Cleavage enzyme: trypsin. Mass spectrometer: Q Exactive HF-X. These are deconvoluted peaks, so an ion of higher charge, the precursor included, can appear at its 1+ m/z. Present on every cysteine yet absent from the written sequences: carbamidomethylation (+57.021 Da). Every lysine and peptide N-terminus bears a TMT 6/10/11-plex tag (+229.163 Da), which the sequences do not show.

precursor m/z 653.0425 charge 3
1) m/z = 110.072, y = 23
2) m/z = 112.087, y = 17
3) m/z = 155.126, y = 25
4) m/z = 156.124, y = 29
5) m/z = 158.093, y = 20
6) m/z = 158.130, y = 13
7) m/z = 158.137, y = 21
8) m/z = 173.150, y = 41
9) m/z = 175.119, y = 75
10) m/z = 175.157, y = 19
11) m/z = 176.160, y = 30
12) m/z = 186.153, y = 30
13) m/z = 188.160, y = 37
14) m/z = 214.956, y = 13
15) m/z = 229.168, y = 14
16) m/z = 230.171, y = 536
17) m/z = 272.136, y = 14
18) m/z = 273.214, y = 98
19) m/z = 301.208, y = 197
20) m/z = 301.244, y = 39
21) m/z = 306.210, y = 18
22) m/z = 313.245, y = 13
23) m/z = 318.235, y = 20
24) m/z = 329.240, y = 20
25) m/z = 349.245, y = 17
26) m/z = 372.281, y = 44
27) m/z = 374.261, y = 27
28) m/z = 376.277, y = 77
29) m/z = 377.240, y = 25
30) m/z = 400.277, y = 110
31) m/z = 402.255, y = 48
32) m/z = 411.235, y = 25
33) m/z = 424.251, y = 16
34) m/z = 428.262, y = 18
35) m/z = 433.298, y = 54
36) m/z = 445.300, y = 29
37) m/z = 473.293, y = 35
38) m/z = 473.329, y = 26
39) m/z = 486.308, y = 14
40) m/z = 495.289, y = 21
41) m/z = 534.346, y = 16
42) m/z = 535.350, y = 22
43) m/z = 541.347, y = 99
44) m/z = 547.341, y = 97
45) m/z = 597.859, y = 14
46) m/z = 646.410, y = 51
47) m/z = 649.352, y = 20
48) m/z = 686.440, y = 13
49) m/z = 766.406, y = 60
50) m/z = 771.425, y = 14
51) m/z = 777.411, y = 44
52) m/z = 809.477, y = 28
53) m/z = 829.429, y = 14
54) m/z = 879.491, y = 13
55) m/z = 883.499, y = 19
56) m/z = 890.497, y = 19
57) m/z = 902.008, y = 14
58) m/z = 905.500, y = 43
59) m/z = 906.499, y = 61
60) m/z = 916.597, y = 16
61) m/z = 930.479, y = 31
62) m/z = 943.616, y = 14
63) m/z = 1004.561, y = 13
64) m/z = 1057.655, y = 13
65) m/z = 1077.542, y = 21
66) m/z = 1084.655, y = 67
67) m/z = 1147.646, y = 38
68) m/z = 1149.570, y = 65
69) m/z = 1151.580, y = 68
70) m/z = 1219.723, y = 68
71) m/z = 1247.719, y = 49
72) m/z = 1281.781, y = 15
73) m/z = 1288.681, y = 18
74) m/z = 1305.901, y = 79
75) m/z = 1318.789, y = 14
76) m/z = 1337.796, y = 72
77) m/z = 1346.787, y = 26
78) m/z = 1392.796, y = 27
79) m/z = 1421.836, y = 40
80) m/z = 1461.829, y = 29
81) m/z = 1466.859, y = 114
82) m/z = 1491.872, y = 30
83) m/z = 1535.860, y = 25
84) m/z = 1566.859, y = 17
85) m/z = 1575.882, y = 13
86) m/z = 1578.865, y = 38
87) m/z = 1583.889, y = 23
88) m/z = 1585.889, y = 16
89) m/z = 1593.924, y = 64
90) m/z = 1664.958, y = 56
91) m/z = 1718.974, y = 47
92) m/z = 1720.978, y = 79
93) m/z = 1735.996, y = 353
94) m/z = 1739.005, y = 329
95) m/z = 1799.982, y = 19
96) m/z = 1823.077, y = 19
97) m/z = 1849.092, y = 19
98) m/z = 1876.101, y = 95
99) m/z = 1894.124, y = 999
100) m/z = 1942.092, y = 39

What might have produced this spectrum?
ATAM[+15.9949]GKNYVNGK
Confidence: 99%

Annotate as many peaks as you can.
230.171 (whole tag), 301.208 (b1), 273.214 (a1), 547.341 (y3), 376.277 (y1), 1337.796 (y8), 1084.655 (b7-CH4SO), 906.499 (y6-NH3), 433.298 (y2), 646.410 (y4), 1247.719 (b8-CH4SO), 402.255 (b2), 473.293 (b3), 1491.872 (y10-CH4SO), 445.300 (a3), 809.477 (y5), 374.261 (a2), 1346.787 (b9-CH4SO)

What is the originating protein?
Proteasome subunit alpha type-2 (PSMA2, P25787), residues 160 to 171.

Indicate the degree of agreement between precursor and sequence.
Error in ppm: -0.7 (calculated m/z 653.0430).

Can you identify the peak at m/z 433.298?
The signal at m/z 433.298 corresponds to y2, namely the last 2 residues (GK), charge 1+.